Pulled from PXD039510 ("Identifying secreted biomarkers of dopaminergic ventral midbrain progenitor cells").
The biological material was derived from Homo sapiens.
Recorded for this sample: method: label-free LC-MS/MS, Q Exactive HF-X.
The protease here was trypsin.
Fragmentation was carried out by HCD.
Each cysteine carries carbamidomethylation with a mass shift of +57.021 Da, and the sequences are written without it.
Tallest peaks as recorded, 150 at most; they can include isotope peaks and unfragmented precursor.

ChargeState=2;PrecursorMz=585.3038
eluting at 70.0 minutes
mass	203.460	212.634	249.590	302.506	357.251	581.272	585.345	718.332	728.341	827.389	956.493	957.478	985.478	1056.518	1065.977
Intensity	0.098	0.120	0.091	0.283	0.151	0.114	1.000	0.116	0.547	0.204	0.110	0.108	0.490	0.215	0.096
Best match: LAGTVFQYDR (prob. 99%)
Modifications: none
Elemental formula: C53H80N14O16
Monoisotopic mass: 1168.5877 Da
Share of listed intensity explained: 36%
Precursor neutral mass: 1168.593 Da
Residues the ladder does not order: G3-V5, Q7-R10
Fragment assignments: 581.27 y4, 728.34 y5, 985.48 y8, 1056.52 y9